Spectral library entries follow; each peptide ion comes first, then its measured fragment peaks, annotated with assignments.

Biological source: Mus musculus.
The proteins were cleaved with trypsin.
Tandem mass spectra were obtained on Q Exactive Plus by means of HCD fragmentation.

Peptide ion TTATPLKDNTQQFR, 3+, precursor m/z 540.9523
112.076 60
115.087 46
120.081 111 immonium F
129.103 569
130.087 370
136.076 140
141.103 95
143.118 54
145.098 71
147.113 201
155.082 49
157.097 148
169.098 428
169.134 191
173.093 71
173.129 216
175.108 201 a2
175.120 125 y1
183.150 118
185.092 202 b2-H2O
185.166 48
187.072 108
197.129 193
201.124 110
203.103 165 b2
211.145 54
232.142 49
240.172 45
246.182 143
256.130 136 b3-H2O
267.152 55
268.166 573
286.141 54
295.145 204
339.239 244 int. PLK
367.235 159
450.249 61 y3
458.236 73
491.802 939
518.764 147 y8²⁺
520.273 195
545.269 117
569.337 60
575.311 50 y9²⁺
578.308 57 y4
615.323 90 y10-NH3²⁺
623.832 360 y10²⁺
674.357 102 y11²⁺
679.356 67 y5
683.337 177
692.344 54
700.866 70 y12-H2O²⁺
701.376 48
709.875 78 y12²⁺
715.436 999
754.377 50
793.392 112 y6
796.418 105
814.506 169
885.541 346
908.424 198 y7
923.436 58
982.593 142
1036.522 106 y8
Assignment confidence: firm

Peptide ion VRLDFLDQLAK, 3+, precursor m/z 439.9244
97.437 32
101.072 54 immonium Q
110.072 39
120.081 584 immonium F
129.066 28
129.103 148 y1-H2O
130.087 88 y1-NH3
133.061 58
136.076 139
141.103 35
147.113 197 y1
168.176 47
175.120 207
183.113 100
187.108 50
199.181 51
200.139 49 y2-H2O
201.105 40
201.124 999 y2-NH3
215.103 32
218.151 200 y2
225.196 67
229.119 222 int. LD
233.165 47
239.151 72 b2-NH3
242.649 28 b4²⁺
244.094 259 int. DQ
253.191 87
256.177 34 b2
256.651 35
276.680 42
288.205 48
302.185 115
313.188 46 int. QLA
328.163 32
331.235 134 y3
344.145 123
349.722 42
357.177 162 int. LDQ
369.260 35 b3
375.237 47
382.745 86
389.251 50
435.272 152
442.268 104 y4-NH3
459.293 114 y4
484.288 826 b4
504.278 90
512.296 69
534.341 199
556.309 45 y5-H2O
574.321 545 y5
603.360 61 a5
625.379 49
631.357 695 b5
649.368 569
653.346 47
667.343 115
682.402 48
687.407 90 y6
744.440 57 b6
766.411 48
859.461 39 b7
987.517 42 b8
Assignment confidence: firm

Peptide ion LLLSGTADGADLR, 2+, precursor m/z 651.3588
101.072 42
102.055 86
104.054 57
106.941 39
110.072 44
120.081 62
129.103 111
136.076 115
143.118 81
147.113 58
157.134 92
171.113 69
173.129 93 int. LS-CO
175.119 132 y1
183.150 64
185.129 80
197.128 58
199.181 911 a2
201.124 145 int. LS
211.144 35
215.140 80
227.176 999 b2
230.078 76
232.141 62
244.166 54
246.090 40
272.173 34
288.203 520 y2
314.207 39 int. LLS
331.169 42
340.260 86 b3
341.182 36
345.225 48
359.119 49 int. DGAD
430.214 42
458.307 56
472.727 42 y10-H2O²⁺
493.203 44
529.270 43 y11-H2O²⁺
531.290 261 y5
568.347 55
575.289 35
586.405 38
639.380 34
642.332 57
642.834 81
646.322 248 y6
701.435 39
717.354 192 y7
749.347 35
759.413 189
814.524 53
818.401 119 y8
854.417 57
869.474 38
872.493 46
875.422 398 y9
943.574 47
944.428 71
962.456 766 y10
986.542 58
1057.529 65 y11-H2O
1075.540 495 y11
1188.611 39
Assignment confidence: firm

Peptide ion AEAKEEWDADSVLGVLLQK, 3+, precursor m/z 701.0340
147.113 250 y1
157.134 124
159.091 215 immonium W
159.112 125
171.113 123
173.092 243 a2
173.129 216
175.119 139
183.149 135
185.164 128
191.118 699
199.180 134
200.139 116
201.087 303 b2
201.123 169
213.087 139
215.139 135
218.150 139
219.113 762
227.176 140
240.098 476
242.149 128
243.134 174
257.161 148 y2-H2O
258.110 356
258.146 202 y2-NH3
270.181 211 int. VLG
272.124 120 b3
275.172 218 y2
309.120 237
327.130 511
345.142 137
353.181 191
357.178 138
357.250 273
383.265 163 int. LGVL
388.256 221 y3
394.210 300
412.220 241
422.204 218
440.214 276
501.338 135 y4
588.369 408
657.432 999 y6
658.310 131 b6
660.350 143
738.414 116
741.449 150
770.514 650 y7
827.448 360
828.436 128
830.508 403
831.488 189
862.451 122
863.451 154
885.471 135
932.515 126
943.581 750
959.412 159 b8
1055.515 160
1056.661 150
1143.707 470
1144.693 237
1214.501 198 b11-H2O
Assignment confidence: firm

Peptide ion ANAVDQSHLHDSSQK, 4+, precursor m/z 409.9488
113.071 87
115.087 32
120.081 33
129.094 32
129.103 380 y1-H2O
130.086 78 y1-NH3
131.082 34
133.061 61
141.066 149
143.118 208
147.113 123 y1
157.133 36
158.093 100 a2
169.061 133 b2-NH3
169.097 31
169.134 41
171.113 52
175.119 152
185.091 35
185.166 117
186.087 135 b2
187.145 39
197.129 51
212.103 33
215.139 341
223.108 48
225.099 38
240.135 168
243.134 182
244.092 48
246.182 40
260.654 33
283.164 39
304.162 114
311.172 81
330.688 46
338.248 999
357.187 47
361.188 46
377.206 38
400.716 37
406.228 33
433.208 33
448.231 55
449.235 75 y4
456.256 81
461.247 43
476.232 34 y8²⁺
504.243 110
519.748 88 y9²⁺
544.284 78
547.284 44
561.317 43
564.265 69 y5
569.269 84
575.279 590 y10-NH3²⁺
583.784 34 y10²⁺
608.282 128
633.288 52
641.295 201 y11²⁺
686.305 31 b7
701.313 86 y6
704.324 144
814.414 43 y7
Assignment confidence: firm

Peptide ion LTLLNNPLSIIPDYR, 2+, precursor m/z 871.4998
120.081 58
129.103 56
138.055 38
169.134 60
175.120 156 y1
183.114 64 int. LS-H2O
183.150 120 int. PL-CO
187.144 93 a2
197.129 179 b2-H2O
199.181 72 int. LL-CO
200.139 73 int. LN-CO
201.124 35 int. LS
202.053 43
203.085 43
203.121 63
204.135 40
211.145 102 int. PL
215.140 151 b2
219.079 47
227.177 56 int. LL
228.135 76 int. LN
231.117 80
241.119 48
253.094 57
260.107 73
284.125 36
310.213 396 b3-H2O
324.231 48 int. IIP
328.224 158 b3
338.183 999 y2
341.219 55 int. LLN
366.178 52
411.261 42 int. PLSI
413.166 46
441.305 39 b4
451.229 44
520.302 35
521.272 39
533.235 44 y4-NH3
535.286 41
539.293 42
550.264 724 y4
555.350 39 b5
624.375 58
628.343 79
652.367 137 b6-NH3
663.349 262 y5
669.391 43 b6
776.432 125 y6
863.463 182 y7
976.562 88
1073.600 704 y9
1187.643 190 y10
1202.651 42
1203.620 53
1285.666 44
1301.694 238 y11
1308.626 48
1354.607 46
1371.635 36
1399.735 92
1400.757 67
1414.767 80 y12
1528.840 37
Assignment confidence: firm